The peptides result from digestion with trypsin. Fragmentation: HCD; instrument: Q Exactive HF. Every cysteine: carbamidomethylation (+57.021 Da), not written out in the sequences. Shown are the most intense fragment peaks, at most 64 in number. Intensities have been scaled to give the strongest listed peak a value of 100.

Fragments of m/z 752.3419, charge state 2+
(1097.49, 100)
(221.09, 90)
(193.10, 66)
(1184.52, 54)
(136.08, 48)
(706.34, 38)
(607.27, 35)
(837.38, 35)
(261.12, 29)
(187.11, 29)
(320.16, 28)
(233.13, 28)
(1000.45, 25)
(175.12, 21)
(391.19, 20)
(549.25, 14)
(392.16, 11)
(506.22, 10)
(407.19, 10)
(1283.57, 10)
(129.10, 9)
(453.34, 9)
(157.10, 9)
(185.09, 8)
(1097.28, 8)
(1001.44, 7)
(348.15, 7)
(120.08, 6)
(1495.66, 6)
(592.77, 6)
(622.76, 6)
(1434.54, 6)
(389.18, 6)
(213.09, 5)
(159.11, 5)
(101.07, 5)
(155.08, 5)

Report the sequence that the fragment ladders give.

From precursor m/z 752.3419 and charge 2+, the neutral mass comes to 1502.669 Da.

From the C-terminus, the y series, with water plus one proton (19.018) as its origin:
y1 175.12: +156.10 = R
y3 391.19: +216.07 = a gap consistent with D + T, or E + S
y4 506.22: +115.03 = D
y5 607.27: +101.05 = T
y6 706.34: +99.07 = V
y7 837.38: +131.04 = M
y8 1000.45: +163.07 = Y
y9 1097.49: +97.04 = P
y10 1184.52: +87.03 = S
y11 1283.57: +99.05 = V
Remaining mass between the last y ion and MH+: 220.11 = residues not identified by this step

The b series goes from the N-terminus, and its starting value is a proton (1.007):
b2 221.09: +220.08 = a gap consistent with G + Y
b3 320.16: +99.07 = V
b4 407.19: +87.03 = S

These singly charged ions give only part of the sequence: <220.08>VSPYMVTD<216.07>R.

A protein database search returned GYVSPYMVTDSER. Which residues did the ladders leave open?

GY weighs 220.085, for the gap of 220.08.
SE weighs 216.075, for the gap of 216.07.
Whole peptide: calculated 1502.671 Da, measured 1502.669.

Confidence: 99%
Fragment annotation:
ion	m/z
imm(Y)	136.08
int(SP-CO)	157.10
int(VS-CO)	159.11
y1	175.12
int(SP)	185.09
int(VS)	187.11
a2	193.10
b2	221.09
int(PY-CO)	233.13
int(PY)	261.12
b3	320.16
int(SPY)	348.15
b4-H2O	389.18
y3	391.19
int(PYM)	392.16
b4	407.19
y4	506.22
y9++	549.25
y10++	592.77
y5	607.27
y6	706.34
y7	837.38
y8	1000.45
y9	1097.49
y10	1184.52
y11	1283.57